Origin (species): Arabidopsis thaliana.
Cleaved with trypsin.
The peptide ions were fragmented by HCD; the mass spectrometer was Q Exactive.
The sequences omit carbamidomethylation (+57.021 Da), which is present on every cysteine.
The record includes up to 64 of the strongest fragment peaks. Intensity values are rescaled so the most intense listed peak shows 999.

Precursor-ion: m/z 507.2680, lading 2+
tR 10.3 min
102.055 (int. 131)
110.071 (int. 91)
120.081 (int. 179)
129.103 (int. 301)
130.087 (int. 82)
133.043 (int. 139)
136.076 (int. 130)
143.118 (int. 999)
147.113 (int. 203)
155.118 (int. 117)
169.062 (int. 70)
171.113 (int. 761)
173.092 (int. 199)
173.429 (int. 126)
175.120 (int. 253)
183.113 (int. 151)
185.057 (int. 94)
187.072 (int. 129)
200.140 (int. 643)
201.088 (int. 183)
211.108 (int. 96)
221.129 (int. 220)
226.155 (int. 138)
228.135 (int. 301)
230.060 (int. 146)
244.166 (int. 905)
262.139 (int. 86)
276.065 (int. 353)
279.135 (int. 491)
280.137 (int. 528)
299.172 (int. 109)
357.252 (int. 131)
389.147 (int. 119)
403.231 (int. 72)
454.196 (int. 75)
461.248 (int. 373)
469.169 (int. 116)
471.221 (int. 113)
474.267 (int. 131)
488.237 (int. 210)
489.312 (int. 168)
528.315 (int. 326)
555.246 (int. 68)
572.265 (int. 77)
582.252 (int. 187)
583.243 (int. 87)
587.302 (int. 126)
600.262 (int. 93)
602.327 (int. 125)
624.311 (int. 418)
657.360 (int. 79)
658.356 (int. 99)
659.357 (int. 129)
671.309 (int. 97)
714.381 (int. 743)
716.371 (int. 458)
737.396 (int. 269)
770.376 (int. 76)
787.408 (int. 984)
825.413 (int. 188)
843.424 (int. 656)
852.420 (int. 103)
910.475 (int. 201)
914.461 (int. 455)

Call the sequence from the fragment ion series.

The uncharged mass of the precursor at m/z 507.2680 (2+) is 1012.521 Da.

Reading from the C-terminal end, the y series starts at water plus a proton (19.018):
y1 147.113: +128.095 = K
y2 244.166: +97.053 = P
y3 357.252: +113.086 = L/I
y5 528.315: +171.063 = perhaps G + N (order unknown)
y6 657.360: +129.045 = E
y7 714.381: +57.021 = G
y8 843.424: +129.043 = E
y9 914.461: +71.037 = A
MH+ exceeds the last y ion by 99.07, corresponding to V

Starting from a proton (1.007), the b series reads from the N-terminus:
b2 171.113: +170.106 = perhaps A + V, or G + L/I (order unknown)
b(n) 770.376: +599.263 = unidentified residues
Taking water and the last b ion from MH+ leaves 225.14 = perhaps K + P (order unknown)

These steps get as far as VAEGE[171.063]LPK, leaving the gaps open. Leu and Ile weigh the same, so both are written L.

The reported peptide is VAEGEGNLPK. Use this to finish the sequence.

Gap 171.063 -> GN (171.064)
The peptide's calculated mass is 1012.519 Da.

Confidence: almost certain
Assignments:
| m/z | ion |
|---|---|
| 147.113 | y1 |
| 244.166 | y2 |
| 357.252 | y3 |
| 528.315 | y5 |
| 657.360 | y6 |
| 714.381 | y7 |
| 843.424 | y8 |
| 914.461 | y9 |
| 171.113 | b2 |
| 770.376 | b8 |
| 129.103 | y1-H2O |
| 130.087 | y1-NH3 |
| 226.155 | y2-H2O |
| 825.413 | y8-H2O |
| 143.118 | a2 |
| 102.055 | imm E |